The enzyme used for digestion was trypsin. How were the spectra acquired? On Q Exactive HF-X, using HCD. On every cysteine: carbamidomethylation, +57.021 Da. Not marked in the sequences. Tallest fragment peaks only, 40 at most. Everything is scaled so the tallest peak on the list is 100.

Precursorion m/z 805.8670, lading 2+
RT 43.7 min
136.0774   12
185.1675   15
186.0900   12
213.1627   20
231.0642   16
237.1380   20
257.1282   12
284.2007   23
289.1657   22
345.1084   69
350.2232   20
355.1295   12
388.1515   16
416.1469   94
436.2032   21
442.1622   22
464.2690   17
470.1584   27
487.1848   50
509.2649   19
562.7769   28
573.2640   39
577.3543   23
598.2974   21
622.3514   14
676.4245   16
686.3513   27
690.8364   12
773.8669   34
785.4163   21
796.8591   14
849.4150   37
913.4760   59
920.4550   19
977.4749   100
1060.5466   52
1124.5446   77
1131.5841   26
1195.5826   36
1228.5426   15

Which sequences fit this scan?
DDNAAFGAYLHM[Oxidation]GGR
Estimated confidence: 99%
Could also be: none

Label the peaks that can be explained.
136.0774 (imm. Y), 186.0900 (int NA), 231.0642 (b2), 257.1282 (int NAA), 289.1657 (y3), 345.1084 (b3), 388.1515 (a4), 416.1469 (b4), 436.2032 (y4), 470.1584 (b5-NH3), 487.1848 (b5), 509.2649 (y5-CH4SO), 562.7769 (y10^2), 573.2640 (y5), 598.2974 (y11^2), 622.3514 (y6-CH4SO), 686.3513 (y6), 690.8364 (y13^2), 773.8669 (precursor-CH4SO^2), 785.4163 (y7-CH4SO), 796.8591 (precursor-H2O^2), 849.4150 (y7), 913.4760 (y9-CH4SO), 920.4550 (y8), 977.4749 (y9), 1060.5466 (y10-CH4SO), 1124.5446 (y10), 1131.5841 (y11-CH4SO), 1195.5826 (y11)

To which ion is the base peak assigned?
m/z 977.4749 is due to y9, that is, the last 9 residues (GAYLHMGGR), charge 1+.

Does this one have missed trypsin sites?
No, none.

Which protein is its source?
Elongation factor Ts (tsf, A0A2R8A0E4, Carnobacterium divergens), residues 147 to 161.

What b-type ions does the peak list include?
b2, b3, b4 and b5.